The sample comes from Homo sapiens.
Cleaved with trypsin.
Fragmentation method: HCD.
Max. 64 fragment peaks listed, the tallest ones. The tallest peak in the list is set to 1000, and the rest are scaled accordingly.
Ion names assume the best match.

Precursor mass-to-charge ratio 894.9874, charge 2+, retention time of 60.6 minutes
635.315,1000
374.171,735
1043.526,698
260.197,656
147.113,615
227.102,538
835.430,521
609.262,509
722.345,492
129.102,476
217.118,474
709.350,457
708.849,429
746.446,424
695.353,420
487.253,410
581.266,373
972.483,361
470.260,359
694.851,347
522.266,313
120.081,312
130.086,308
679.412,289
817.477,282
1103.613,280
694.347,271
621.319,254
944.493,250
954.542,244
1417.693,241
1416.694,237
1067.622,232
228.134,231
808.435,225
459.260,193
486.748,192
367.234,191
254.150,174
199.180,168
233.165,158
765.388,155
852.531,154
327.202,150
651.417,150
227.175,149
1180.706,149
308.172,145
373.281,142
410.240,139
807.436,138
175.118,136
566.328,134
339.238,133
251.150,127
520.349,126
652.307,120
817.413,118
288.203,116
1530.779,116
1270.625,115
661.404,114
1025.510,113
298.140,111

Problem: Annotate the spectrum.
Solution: 120.081 (F immonium) | 129.102 (y1-H2O) | 130.086 (y1-NH3) | 147.113 (y1) | 199.180 (internal LL-CO) | 227.102 (internal PE) | 227.175 (internal LL) | 228.134 (b2) | 251.150 (internal HL) | 260.197 (y2) | 298.140 (internal APE) | 373.281 (y3) | 374.171 (internal PEF) | 486.748 (b8++) | 487.253 (internal PEFI) | 520.349 (y4) | 522.266 (b9++) | 581.266 (a5) | 609.262 (b5) | 635.315 (b11++) | 694.347 (a6) | 708.849 (b12++) | 709.350 (b12++ isotope) | 722.345 (b6) | 746.446 (y6) | 765.388 (b13++) | 807.436 (a7) | 817.413 (b7-H2O) | 817.477 (y7) | 835.430 (b7) | 944.493 (a8) | 954.542 (y8) | 972.483 (b8) | 1025.510 (b9-H2O) | 1043.526 (b9) | 1067.622 (y9) | 1180.706 (y10) | 1416.694 (b12) | 1417.693 (b12 isotope)

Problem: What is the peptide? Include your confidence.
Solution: LNEDHLLHAPEFIIK, probability 99%

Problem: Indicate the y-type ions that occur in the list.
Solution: y1, y2, y3, y4, y6, y7, y8, y9 and y10.

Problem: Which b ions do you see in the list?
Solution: b2, b5, b6, b7, b8, b9, b11, b12 and b13.

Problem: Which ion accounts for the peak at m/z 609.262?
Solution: The identity of the m/z 609.262 peak is b5: the first 5 residues (LNEDH), charge 1+.